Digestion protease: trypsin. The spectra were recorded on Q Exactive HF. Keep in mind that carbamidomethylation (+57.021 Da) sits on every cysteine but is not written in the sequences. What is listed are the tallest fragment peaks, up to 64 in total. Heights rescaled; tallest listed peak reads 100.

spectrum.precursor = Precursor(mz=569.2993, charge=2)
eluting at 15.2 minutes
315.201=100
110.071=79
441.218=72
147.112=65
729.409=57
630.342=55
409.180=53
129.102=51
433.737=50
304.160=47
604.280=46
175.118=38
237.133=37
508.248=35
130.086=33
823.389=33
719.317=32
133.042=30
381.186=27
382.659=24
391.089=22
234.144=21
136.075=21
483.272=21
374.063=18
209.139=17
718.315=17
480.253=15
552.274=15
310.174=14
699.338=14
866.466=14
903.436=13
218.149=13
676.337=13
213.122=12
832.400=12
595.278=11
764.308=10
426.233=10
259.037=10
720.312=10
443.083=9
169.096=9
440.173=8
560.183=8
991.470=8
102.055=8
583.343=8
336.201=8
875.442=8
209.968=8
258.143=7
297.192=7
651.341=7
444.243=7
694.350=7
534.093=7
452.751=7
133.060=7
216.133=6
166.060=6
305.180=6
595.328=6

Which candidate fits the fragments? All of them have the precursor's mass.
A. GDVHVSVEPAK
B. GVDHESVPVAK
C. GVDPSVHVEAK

A - GDVHVSVEPAK. How many b and y ions does each candidate match? 15 for A, 7 for B and 5 for C.

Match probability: 99%
Fragment matches: {"imm(E)": 102.055, "imm(H)": 110.071, "y1-H2O": 129.102, "y1-NH3": 130.086, "y1": 147.112, "PA internal": 169.096, "VH-CO internal": 209.139, "y2": 218.149, "VH internal": 237.133, "y3-H2O": 297.192, "y3": 315.201, "VHV internal": 336.201, "a4": 381.186, "b4": 409.180, "y4-H2O": 426.233, "y8++": 433.737, "y4": 444.243, "a5": 480.253, "y9++": 483.272, "b5": 508.248, "b6": 595.278, "y6": 630.342, "b7-H2O": 676.337, "b7": 694.350, "y7": 729.409, "b8": 823.389, "y8": 866.466, "b10": 991.470}